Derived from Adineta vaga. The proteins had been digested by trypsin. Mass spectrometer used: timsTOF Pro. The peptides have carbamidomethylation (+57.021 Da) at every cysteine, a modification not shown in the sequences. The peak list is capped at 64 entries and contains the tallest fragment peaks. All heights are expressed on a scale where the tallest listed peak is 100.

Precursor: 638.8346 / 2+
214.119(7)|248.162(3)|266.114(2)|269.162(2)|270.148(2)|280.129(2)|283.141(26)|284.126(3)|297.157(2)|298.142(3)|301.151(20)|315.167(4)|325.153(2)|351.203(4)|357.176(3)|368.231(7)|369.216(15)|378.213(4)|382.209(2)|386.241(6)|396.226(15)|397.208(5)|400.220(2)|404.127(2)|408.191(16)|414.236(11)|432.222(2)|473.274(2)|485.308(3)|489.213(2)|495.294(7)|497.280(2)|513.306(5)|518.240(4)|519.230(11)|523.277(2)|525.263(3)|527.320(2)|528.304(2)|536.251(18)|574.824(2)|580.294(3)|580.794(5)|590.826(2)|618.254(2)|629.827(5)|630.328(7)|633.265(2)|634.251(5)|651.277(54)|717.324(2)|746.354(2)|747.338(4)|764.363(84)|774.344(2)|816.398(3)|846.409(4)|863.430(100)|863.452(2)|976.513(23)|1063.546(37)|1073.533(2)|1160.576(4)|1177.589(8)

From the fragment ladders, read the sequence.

Since the precursor at m/z 638.8346 has charge 2+, its neutral mass is 1275.655 Da.

y-ion series, C-terminus onward, starting at 19.018 (water plus a proton):
y2 248.162: +229.144 = maybe K + T; order not shown
y3 408.191: +160.029 = C(+57.02)
y4 536.251: +128.060 = Q
y5 651.277: +115.026 = D
y6 764.363: +113.086 = L/I
y7 863.430: +99.067 = V
y8 976.513: +113.083 = L/I
y9 1063.546: +87.033 = S
y10 1177.589: +114.043 = N
Subtracting the last y ion from MH+: 99.07 = V

The b series goes from the N-terminus, and its starting value is a proton (1.007):
b2 214.119: +213.112 = maybe G + R, or N + V; order not shown
b3 301.151: +87.032 = S
b4 414.236: +113.085 = L/I
b5 513.306: +99.070 = V

These steps get as far as VNSLVLDQC<229.144>, leaving the gaps open. Leu and Ile weigh the same, so both are written L.

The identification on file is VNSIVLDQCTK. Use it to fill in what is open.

TK accounts for the 229.144 gap (calc. 229.143).
Calculated mass 1275.649 Da; observed 1275.655 Da.

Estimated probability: 99%
Fragment annotation: 248.162 [y2] | 408.191 [y3] | 536.251 [y4] | 651.277 [y5] | 764.363 [y6] | 863.430 [y7] | 432.222 [y7^2] | 976.513 [y8] | 1063.546 [y9] | 1177.589 [y10] | 214.119 [b2] | 301.151 [b3] | 414.236 [b4] | 513.306 [b5] | 518.240 [y4-H2O] | 519.230 [y4-NH3] | 633.265 [y5-H2O] | 634.251 [y5-NH3] | 746.354 [y6-H2O] | 747.338 [y6-NH3] | 846.409 [y7-NH3] | 523.277 [y9-H2O^2] | 580.294 [y10-H2O^2] | 283.141 [b3-H2O] | 284.126 [b3-NH3] | 396.226 [b4-H2O] | 397.208 [b4-NH3] | 495.294 [b5-H2O] | 386.241 [a4] | 485.308 [a5] | 629.827 [p-H2O^2] | 297.157 [internal NSI-H2O] | 315.167 [internal NSI] | 357.176 [internal LDQ] | 404.127 [internal DQC] | 630.328 [p-H2O^2 13C]